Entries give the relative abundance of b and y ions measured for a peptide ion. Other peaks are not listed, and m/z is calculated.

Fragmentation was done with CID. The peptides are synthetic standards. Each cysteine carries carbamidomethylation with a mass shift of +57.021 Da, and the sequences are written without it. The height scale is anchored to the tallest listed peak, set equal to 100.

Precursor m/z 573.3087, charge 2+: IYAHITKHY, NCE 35
[182.081,7] <y1+>
[243.129,1] <b4++>
[274.645,1] <y4++>
[277.155,34] <b2+>
[319.140,100] <y2+>
[331.187,2] <y5++>
[348.192,8] <b3+>
[399.716,23] <y6++>
[414.242,2] <b7++>
[435.235,94] <y7++>
[447.235,12] <y3+>
[482.772,84] <b8++>
[485.251,38] <b4+>
[516.767,63] <y8++>
[548.283,45] <y4+>
[598.335,60] <b5+>
[661.367,47] <y5+>
[699.382,24] <b6+>
[798.426,38] <y6+>
[827.477,72] <b7+>
[869.463,50] <y7+>
[964.536,3] <b8+>
[1032.526,1] <y8+>

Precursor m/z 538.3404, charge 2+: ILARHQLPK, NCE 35
[227.175,4] <b2+>
[243.158,1] <y4++>
[244.166,33] <y2+>
[296.190,1] <b5++>
[298.213,1] <b3+>
[311.687,1] <y5++>
[357.250,5] <y3+>
[360.219,8] <b6++>
[389.738,1] <y6++>
[416.761,16] <b7++>
[425.256,4] <y7++>
[454.314,4] <b4+>
[465.288,7] <b8++>
[481.798,5] <y8++>
[485.308,2] <y4+>
[591.373,5] <b5+>
[622.367,3] <y5+>
[719.431,15] <b6+>
[778.468,1] <y6+>
[832.515,100] <b7+>
[849.505,6] <y7+>
[929.568,1] <b8+>
[962.589,1] <y8+>

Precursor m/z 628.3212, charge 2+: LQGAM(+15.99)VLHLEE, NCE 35
[242.150,18] <b2+>
[277.103,2] <y2+>
[299.171,3] <b3+>
[370.203,2] <y6++>
[370.208,2] <b4+>
[390.187,3] <y3+>
[433.731,3] <b8++>
[443.721,1] <y7++>
[479.239,1] <y8++>
[490.273,3] <b9++>
[507.750,1] <y9++>
[517.244,4] <b5+>
[527.246,21] <y4+>
[554.795,51] <b10++>
[571.779,17] <y10++>
[616.312,5] <b6+>
[640.330,8] <y5+>
[729.396,9] <b7+>
[739.398,9] <y6+>
[866.455,10] <b8+>
[886.434,11] <y7+>
[957.471,5] <y8+>
[979.539,13] <b9+>
[1014.492,100] <y9+>
[1108.582,9] <b10+>
[1142.551,1] <y10+>

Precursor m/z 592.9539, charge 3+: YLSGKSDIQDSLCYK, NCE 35
[275.155,1] <b5++>
[277.155,9] <b2+>
[292.149,1] <y4++>
[310.176,1] <y2+>
[335.665,1] <y5++>
[364.187,1] <b3+>
[376.185,1] <b7++>
[393.179,1] <y6++>
[421.208,1] <b4+>
[432.727,1] <b8++>
[457.208,2] <y7++>
[470.207,2] <y3+>
[496.756,3] <b9++>
[513.750,1] <y8++>
[549.303,1] <b5+>
[554.269,2] <b10++>
[571.263,1] <y9++>
[583.291,3] <y4+>
[614.779,1] <y10++>
[636.335,1] <b6+>
[654.328,1] <b12++>
[670.323,3] <y5+>
[678.827,1] <y11++>
[707.338,4] <y12++>
[734.343,1] <b13++>
[750.854,100] <y13++>
[751.362,100] <b7+>
[785.350,9] <y6+>
[807.396,4] <y14++>
[815.875,1] <b14++>
[864.446,2] <b8+>
[913.408,2] <y7+>
[992.505,1] <b9+>
[1026.492,1] <y8+>
[1107.532,1] <b10+>
[1141.519,1] <y9+>
[1194.564,1] <b11+>
[1228.551,1] <y10+>
[1307.648,1] <b12+>
[1356.646,1] <y11+>
[1467.678,1] <b13+>

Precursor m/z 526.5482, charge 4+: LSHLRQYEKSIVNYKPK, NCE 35
[147.113,1] <y1+>
[179.113,1] <y4+++>
[201.123,9] <b2+>
[203.127,1] <b5+++>
[217.127,1] <y5+++>
[226.137,11] <b4++>
[244.166,11] <y2+>
[250.150,3] <y6+++>
[268.166,3] <y4++>
[300.168,1] <b7+++>
[304.187,7] <b5++>
[316.855,4] <y8+++>
[325.187,10] <y5++>
[338.182,8] <b3+>
[343.182,2] <b8+++>
[359.554,1] <y9+++>
[368.217,5] <b6++>
[372.261,7] <y3+>
[374.721,6] <y6++>
[385.880,1] <b9+++>
[402.568,1] <y10+++>
[431.263,5] <y7++>
[451.266,8] <b4+>
[452.586,6] <b11+++>
[474.779,9] <y8++>
[485.609,4] <b12+++>
[499.608,11] <y12+++>
[514.270,46] <b8++>
[535.324,15] <y4+>
[551.642,24] <y13+++>
[578.317,22] <b9++>
[589.337,55] <y14+++>
[603.348,6] <y10++>
[607.367,4] <b5+>
[620.676,12] <b15+++>
[621.833,16] <b10++>
[649.367,40] <y5+>
[653.027,19] <b16+++>
[664.034,100] <y16+++>
[678.375,9] <b11++>
[684.880,8] <y11++>
[727.909,12] <b12++>
[735.426,1] <b6+>
[748.435,12] <y6+>
[784.931,3] <b13++>
[861.519,2] <y7+>
[866.462,15] <b14++>
[883.502,7] <y14++>
[898.489,2] <b7+>
[930.510,8] <b15++>
[948.551,3] <y8+>
[995.547,1] <y16++>
[1027.532,4] <b8+>
[1076.646,1] <y9+>
[1155.627,1] <b9+>
[1205.689,1] <y10+>
[1568.854,1] <b13+>

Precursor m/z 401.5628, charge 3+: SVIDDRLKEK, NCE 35
[147.113,1] <y1+>
[187.108,9] <b2+>
[259.171,1] <y4++>
[276.155,1] <y2+>
[300.192,1] <b3+>
[337.221,1] <y5++>
[394.735,5] <y6++>
[404.250,1] <y3+>
[415.219,1] <b4+>
[452.248,6] <y7++>
[464.267,1] <b8++>
[508.790,100] <y8++>
[517.334,1] <y4+>
[528.788,1] <b9++>
[530.246,1] <b5+>
[558.325,1] <y9++>
[673.436,1] <y5+>
[686.347,1] <b6+>
[788.462,1] <y6+>
[799.431,1] <b7+>
[903.489,1] <y7+>
[927.526,1] <b8+>

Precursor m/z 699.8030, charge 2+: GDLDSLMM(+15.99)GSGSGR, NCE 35
[232.140,7] <y2+>
[286.140,2] <b3+>
[319.172,10] <y3+>
[376.194,35] <y4+>
[399.665,1] <y8++>
[401.167,10] <b4+>
[456.207,2] <y9++>
[463.226,17] <y5+>
[488.199,9] <b5+>
[520.247,68] <y6+>
[557.237,8] <y11++>
[601.283,41] <b6+>
[613.779,21] <y12++>
[667.283,85] <y7+>
[671.292,10] <y13++>
[732.323,23] <b7+>
[798.323,100] <y8+>
[879.359,38] <b8+>
[911.407,24] <y9+>
[936.380,13] <b9+>
[998.439,40] <y10+>
[1023.412,22] <b10+>
[1080.434,7] <b11+>
[1113.466,15] <y11+>
[1167.466,12] <b12+>
[1224.487,4] <b13+>
[1226.550,1] <y12+>

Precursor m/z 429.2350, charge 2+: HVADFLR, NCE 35
[175.119,3] <y1+>
[212.103,1] <b4++>
[237.135,45] <b2+>
[288.203,1] <y2+>
[308.172,1] <b3+>
[342.179,1] <b6++>
[360.706,1] <y6++>
[423.199,11] <b4+>
[435.271,16] <y3+>
[550.298,6] <y4+>
[570.267,1] <b5+>
[621.336,100] <y5+>
[683.351,4] <b6+>
[720.404,25] <y6+>

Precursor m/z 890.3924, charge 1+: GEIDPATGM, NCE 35
[300.155,1] <b3+>
[308.127,4] <y3+>
[379.165,1] <y4+>
[415.182,2] <b4+>
[476.217,87] <y5+>
[512.235,2] <b5+>
[583.272,28] <b6+>
[591.244,21] <y6+>
[684.320,100] <b7+>
[704.328,7] <y7+>
[741.341,48] <b8+>
[833.371,1] <y8+>

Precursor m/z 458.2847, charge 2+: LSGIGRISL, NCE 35
[132.102,1] <y1+>
[201.123,30] <b2+>
[219.134,13] <y2+>
[258.145,9] <b3+>
[273.174,1] <y5++>
[292.679,1] <b6++>
[329.716,1] <y6++>
[332.218,3] <y3+>
[349.221,2] <b7++>
[358.227,22] <y7++>
[371.229,24] <b4+>
[392.737,21] <b8++>
[401.743,11] <y8++>
[428.250,2] <b5+>
[488.319,4] <y4+>
[545.341,100] <y5+>
[584.352,7] <b6+>
[658.425,9] <y6+>
[697.436,23] <b7+>
[715.446,100] <y7+>
[784.468,12] <b8+>
[802.478,21] <y8+>

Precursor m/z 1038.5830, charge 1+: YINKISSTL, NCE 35
[320.182,1] <y3+>
[391.198,13] <b3+>
[519.293,41] <b4+>
[520.298,2] <y5+>
[632.377,100] <b5+>
[648.393,10] <y6+>
[719.409,36] <b6+>
[762.436,21] <y7+>
[806.441,42] <b7+>
[907.488,92] <b8+>

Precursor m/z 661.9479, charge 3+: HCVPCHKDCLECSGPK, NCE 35
[199.086,1] <b3++>
[244.166,3] <y2+>
[298.097,28] <b2+>
[301.187,2] <y3+>
[339.150,1] <y6++>
[388.219,2] <y4+>
[396.157,3] <b6++>
[397.165,16] <b3+>
[460.205,27] <b7++>
[475.707,1] <y8++>
[494.218,4] <b4+>
[517.718,11] <b8++>
[533.221,3] <y9++>
[548.250,9] <y5+>
[597.268,43] <y10++>
[597.734,43] <b9++>
[654.249,11] <b5+>
[654.276,11] <b10++>
[665.798,4] <y11++>
[677.292,9] <y6+>
[718.797,6] <b11++>
[745.813,4] <y12++>
[790.376,12] <y7+>
[791.308,24] <b6+>
[794.339,100] <y13++>
[798.812,3] <b12++>
[842.328,3] <b13++>
[843.873,83] <y14++>
[870.839,5] <b14++>
[919.403,3] <b7+>
[923.889,98] <y15++>
[950.407,19] <y8+>
[1034.429,1] <b8+>
[1065.434,32] <y9+>
[1193.529,5] <y10+>
[1194.460,3] <b9+>
[1330.588,2] <y11+>
[1490.619,1] <y12+>
[1587.671,1] <y13+>

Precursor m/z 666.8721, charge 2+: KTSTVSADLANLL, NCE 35
[230.150,1] <b2+>
[245.186,6] <y2+>
[317.182,1] <b3+>
[338.187,1] <b7++>
[359.229,4] <y3+>
[418.230,1] <b4+>
[430.266,4] <y4+>
[452.243,1] <b9++>
[487.761,2] <b10++>
[517.298,25] <b5+>
[543.350,8] <y5+>
[544.783,18] <b11++>
[601.325,100] <b12++>
[604.330,5] <b6+>
[658.377,21] <y6+>
[675.367,6] <b7+>
[729.414,4] <y7+>
[790.394,7] <b8+>
[816.446,17] <y8+>
[903.478,13] <b9+>
[915.515,2] <y9+>
[974.515,20] <b10+>
[1016.562,1] <y10+>
[1088.558,22] <b11+>
[1103.594,2] <y11+>
[1201.642,1] <b12+>
[1204.642,1] <y12+>

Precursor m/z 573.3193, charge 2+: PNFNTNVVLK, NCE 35
[212.103,37] <b2+>
[260.197,17] <y2+>
[359.171,39] <b3+>
[359.265,39] <y3+>
[394.237,2] <y7++>
[458.334,7] <y4+>
[467.771,2] <y8++>
[473.214,17] <b4+>
[524.793,3] <y9++>
[673.424,28] <y6+>
[688.305,4] <b6+>
[787.373,62] <b7+>
[787.467,62] <y7+>
[886.442,14] <b8+>
[934.536,100] <y8+>
[999.526,11] <b9+>
[1048.579,25] <y9+>